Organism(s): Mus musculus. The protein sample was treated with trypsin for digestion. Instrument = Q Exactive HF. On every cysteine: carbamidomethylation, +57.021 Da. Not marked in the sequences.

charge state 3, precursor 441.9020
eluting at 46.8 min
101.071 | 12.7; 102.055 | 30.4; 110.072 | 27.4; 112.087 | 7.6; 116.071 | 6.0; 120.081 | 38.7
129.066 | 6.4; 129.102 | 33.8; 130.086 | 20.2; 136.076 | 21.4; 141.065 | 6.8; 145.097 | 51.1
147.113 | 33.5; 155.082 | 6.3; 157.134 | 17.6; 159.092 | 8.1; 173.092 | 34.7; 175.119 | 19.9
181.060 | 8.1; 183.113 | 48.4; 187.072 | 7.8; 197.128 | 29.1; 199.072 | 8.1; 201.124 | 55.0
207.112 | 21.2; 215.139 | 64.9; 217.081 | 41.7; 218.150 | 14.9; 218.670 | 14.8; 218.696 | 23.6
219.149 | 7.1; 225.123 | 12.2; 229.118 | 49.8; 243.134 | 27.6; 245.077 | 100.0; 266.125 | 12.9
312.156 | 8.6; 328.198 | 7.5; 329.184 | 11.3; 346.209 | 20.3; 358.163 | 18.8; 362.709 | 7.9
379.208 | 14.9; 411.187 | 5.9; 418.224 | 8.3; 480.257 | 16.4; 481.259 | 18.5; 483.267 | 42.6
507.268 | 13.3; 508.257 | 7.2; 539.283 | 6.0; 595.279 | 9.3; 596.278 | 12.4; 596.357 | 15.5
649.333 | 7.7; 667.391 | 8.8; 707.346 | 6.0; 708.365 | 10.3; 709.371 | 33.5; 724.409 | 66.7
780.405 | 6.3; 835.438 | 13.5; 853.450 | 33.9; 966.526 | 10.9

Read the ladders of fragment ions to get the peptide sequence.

Precursor at m/z 441.9020 and 3+, hence neutral mass 1322.684 Da.

Reading from the C-terminal end, the y series starts at water plus a proton (19.018):
y1 147.113: +128.095 = K
y2 218.150: +71.037 = A
y3 346.209: +128.059 = Q
y4 483.267: +137.058 = H
y5 596.357: +113.090 = L/I
y6 667.391: +71.034 = A
y7 724.409: +57.018 = G
y8 853.450: +129.041 = E
y9 966.526: +113.076 = L/I
Step from the final y ion to the whole peptide (MH+): 357.17 = a gap, left open

For the b series, read from the N-terminus and start from a proton (1.007):
b2 229.118: +228.111 = tentatively D + L/I, or E + V, or M + P, order unknown
b3 358.163: +129.045 = E

Putting the steps together: <228.111>ELEGALHQAK. This is not a full sequence. L is written for L/I.

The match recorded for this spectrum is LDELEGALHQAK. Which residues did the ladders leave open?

228.111 Da is LD, whose residues add up to 228.111.
The whole peptide comes to 1322.683 Da, against 1322.684 measured.

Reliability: 0.99
Assigned peaks: 147.113 [y1] | 218.150 [y2] | 346.209 [y3] | 483.267 [y4] | 596.357 [y5] | 667.391 [y6] | 724.409 [y7] | 362.709 [y7++] | 853.450 [y8] | 966.526 [y9] | 229.118 [b2] | 358.163 [b3] | 129.102 [y1-H2O] | 130.086 [y1-NH3] | 328.198 [y3-H2O] | 329.184 [y3-NH3] | 835.438 [y8-H2O] | 418.224 [y8-H2O++] | 539.283 [y10-H2O++] | 201.124 [a2] | 379.208 [int LHQ] | 101.071 [imm. Q] | 102.055 [imm. E] | 110.072 [imm. H]